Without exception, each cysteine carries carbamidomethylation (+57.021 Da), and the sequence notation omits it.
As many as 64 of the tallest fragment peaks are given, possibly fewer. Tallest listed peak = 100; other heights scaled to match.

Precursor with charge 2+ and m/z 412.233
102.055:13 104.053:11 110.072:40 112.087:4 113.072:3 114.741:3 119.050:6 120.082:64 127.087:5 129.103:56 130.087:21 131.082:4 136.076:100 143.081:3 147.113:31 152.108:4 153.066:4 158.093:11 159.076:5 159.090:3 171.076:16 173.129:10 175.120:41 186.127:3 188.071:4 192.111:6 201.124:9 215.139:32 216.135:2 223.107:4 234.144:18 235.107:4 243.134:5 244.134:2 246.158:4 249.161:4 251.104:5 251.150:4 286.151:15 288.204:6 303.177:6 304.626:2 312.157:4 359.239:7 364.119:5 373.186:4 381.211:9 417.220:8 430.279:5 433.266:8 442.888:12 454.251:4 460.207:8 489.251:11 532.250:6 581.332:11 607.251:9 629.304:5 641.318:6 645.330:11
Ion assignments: 102.06 imm. E, 120.08 imm. F, 129.10 y1-H2O+, 130.09 y1-NH3+, 147.11 y1+, 215.14 a2+, 216.14 y2-H2O+, 234.14 y2+, 243.13 b2+, 312.16 b3-H2O+, 381.21 y3+, 581.33 y5+
Sequence: LESLFSK (80%)

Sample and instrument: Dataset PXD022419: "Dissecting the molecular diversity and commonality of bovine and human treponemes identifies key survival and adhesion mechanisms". Experimental condition: material: cell pellet. enzyme=trypsin. MS/MS acquired on Q Exactive.